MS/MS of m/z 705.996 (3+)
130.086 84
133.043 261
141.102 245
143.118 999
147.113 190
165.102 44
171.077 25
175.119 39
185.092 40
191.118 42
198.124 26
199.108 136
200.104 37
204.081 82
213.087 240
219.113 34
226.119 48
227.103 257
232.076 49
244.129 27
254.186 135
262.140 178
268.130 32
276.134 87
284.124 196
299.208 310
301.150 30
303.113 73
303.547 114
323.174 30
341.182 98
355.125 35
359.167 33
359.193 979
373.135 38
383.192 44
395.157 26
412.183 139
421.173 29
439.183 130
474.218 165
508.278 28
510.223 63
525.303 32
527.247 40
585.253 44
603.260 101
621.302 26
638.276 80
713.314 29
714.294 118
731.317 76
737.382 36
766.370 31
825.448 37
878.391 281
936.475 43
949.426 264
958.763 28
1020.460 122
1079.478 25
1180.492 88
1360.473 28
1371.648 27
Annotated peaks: 130.086 (y1-NH3), 133.043 (imm C(cam)), 141.102 (b2-H2O++), 143.118 (a1), 147.113 (y1), 185.092 (int. PD-CO), 191.118 (int. AF-CO), 199.108 (int. PE-CO), 200.104 (int. AQ), 204.081 (int. C(+57.02)A-CO), 213.087 (int. PD), 219.113 (int. AF), 227.103 (int. PE), 232.076 (int. C(+57.02)A), 244.129 (y2-H2O), 262.140 (y2), 276.134 (int. FQ), 284.124 (int. PDA), 299.208 (b2), 303.113 (int. C(+57.02)AA), 341.182 (y3-H2O), 355.125 (int. QED-H2O), 359.193 (y3), 373.135 (int. QED), 412.183 (int. PDAQ), 439.183 (int. PEPD), 474.218 (y4), 508.278 (b4-NH3), 525.303 (b4), 585.253 (y5-H2O), 603.260 (y5), 638.276 (int. PEPDAQ), 713.314 (y6-H2O), 714.294 (y6-NH3), 731.317 (y6), 737.382 (b6), 878.391 (y7), 936.475 (b8), 949.426 (y8), 1020.460 (y9), 1079.478 (b9-NH3), 1180.492 (y10)
Suggested sequence: (+57.02)-LKPEPDAQC(+57.02)AAFQEDPDK
Estimated probability: 0.65
Not ruled out: LK(+57.02)PEPDAQC(+57.02)AAFQEDPDK - 0.05
Measured neutral mass: 2114.966 Da

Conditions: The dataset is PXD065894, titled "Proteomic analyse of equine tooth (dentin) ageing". This sample is of Equus caballus origin. The sample: material: dentin. The proteins were cleaved with trypsin. Instrument = Q Exactive HF.